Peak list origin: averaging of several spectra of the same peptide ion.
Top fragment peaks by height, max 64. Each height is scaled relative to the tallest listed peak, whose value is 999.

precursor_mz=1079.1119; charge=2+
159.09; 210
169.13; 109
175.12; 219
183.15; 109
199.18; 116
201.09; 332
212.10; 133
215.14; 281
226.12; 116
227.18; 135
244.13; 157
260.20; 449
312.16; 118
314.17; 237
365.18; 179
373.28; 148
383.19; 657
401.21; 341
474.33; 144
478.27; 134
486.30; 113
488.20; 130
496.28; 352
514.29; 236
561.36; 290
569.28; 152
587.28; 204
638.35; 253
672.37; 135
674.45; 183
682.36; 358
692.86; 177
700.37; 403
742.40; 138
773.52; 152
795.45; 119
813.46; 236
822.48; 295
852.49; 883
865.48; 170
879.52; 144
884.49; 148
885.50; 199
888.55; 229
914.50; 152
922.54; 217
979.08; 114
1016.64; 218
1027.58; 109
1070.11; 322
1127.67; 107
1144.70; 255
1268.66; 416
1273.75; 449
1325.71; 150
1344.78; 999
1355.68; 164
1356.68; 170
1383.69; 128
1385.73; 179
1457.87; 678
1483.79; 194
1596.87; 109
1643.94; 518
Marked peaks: {"y12": 1344.78, "y13": 1457.87, "b4-H2O": 383.19, "y14": 1643.94, "y2": 260.20, "y11": 1273.75, "b6": 700.37, "b6-H2O": 682.36, "b5-H2O": 496.28, "b4": 401.21, "b2": 201.09, "precursor-H2O²⁺": 1070.11, "y14²⁺": 822.48, "y5": 561.36, "internal TI": 215.14, "y10": 1144.70, "b3": 314.17, "b7": 813.46, "b5": 514.29, "y8": 888.55, "y9": 1016.64, "y16²⁺": 922.54, "W immonium": 159.09, "b13": 1483.79, "y6": 674.45, "b12²⁺": 692.86, "internal KD": 244.13, "y7": 773.52, "y3": 373.28, "b8": 884.49, "y4": 474.33, "b13²⁺": 742.40, "a6": 672.37, "internal IL": 227.18, "b7-H2O": 795.45, "internal IL-CO": 199.18, "y17²⁺": 979.08, "a5": 486.30, "b14": 1596.87, "y10-NH3": 1127.67}
Rank 1: EALSLWLAEQKDVLSTILK (99%)
Mods: none | Calculated mass: 2156.2093 Da | Backbone bonds with an ion: 16 of 18 | Source protein: Uncharacterized protein YebG (yebG, P0ACY9)

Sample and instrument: Derived from Escherichia coli. Fragmentation | HCD.